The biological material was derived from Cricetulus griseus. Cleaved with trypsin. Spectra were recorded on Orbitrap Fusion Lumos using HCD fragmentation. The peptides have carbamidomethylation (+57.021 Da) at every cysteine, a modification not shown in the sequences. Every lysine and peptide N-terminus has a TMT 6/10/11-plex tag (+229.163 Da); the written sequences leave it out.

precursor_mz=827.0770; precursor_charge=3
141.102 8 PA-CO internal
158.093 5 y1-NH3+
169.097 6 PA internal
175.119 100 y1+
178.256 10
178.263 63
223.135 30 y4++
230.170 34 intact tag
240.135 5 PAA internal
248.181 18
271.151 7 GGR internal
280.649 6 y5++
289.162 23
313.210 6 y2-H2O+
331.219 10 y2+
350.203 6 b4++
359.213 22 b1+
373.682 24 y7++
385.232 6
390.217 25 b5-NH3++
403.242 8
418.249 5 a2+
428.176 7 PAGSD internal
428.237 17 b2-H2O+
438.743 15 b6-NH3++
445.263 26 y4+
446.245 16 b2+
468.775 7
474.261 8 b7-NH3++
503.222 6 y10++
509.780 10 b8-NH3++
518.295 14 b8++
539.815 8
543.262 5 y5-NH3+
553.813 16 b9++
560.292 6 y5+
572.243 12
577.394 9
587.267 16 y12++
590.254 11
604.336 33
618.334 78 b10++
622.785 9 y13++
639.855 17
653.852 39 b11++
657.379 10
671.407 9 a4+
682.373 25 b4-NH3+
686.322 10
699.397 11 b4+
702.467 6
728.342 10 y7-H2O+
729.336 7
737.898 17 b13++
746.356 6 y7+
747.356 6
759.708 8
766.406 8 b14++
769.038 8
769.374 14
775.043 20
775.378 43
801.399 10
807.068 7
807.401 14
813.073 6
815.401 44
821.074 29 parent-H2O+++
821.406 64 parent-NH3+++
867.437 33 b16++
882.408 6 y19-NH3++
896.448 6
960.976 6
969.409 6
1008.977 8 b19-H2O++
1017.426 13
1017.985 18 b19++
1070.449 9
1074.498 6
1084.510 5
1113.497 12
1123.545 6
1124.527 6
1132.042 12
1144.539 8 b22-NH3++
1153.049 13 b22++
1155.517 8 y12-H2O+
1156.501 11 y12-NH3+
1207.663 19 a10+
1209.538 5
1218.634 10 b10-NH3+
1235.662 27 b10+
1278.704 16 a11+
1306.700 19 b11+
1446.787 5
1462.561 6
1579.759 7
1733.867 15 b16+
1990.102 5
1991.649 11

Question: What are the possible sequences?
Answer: ESPRPPAAAEAPAGSDGEDGGRR (high)